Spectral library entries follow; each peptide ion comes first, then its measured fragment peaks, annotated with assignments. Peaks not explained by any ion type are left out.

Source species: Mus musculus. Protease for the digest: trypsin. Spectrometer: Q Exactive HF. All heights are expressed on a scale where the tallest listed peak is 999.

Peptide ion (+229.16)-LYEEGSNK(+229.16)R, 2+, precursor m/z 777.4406
136.076   114 = immonium Y
175.119   162 = y1
230.170   999 = cleaved tag
315.260   192 = a1
343.254   249 = b1
506.319   107 = b2
607.367   51 = a3
635.360   115 = b3
764.403   82 = b4
768.434   54 = precursor-H2O++
768.927   208 = precursor-NH3++
773.448   57 = y5-NH3
790.475   170 = y5
919.518   110 = y6
1048.563   52 = y7
1194.595   50 = y8-NH3
1211.624   195 = y8
ID confidence: 99%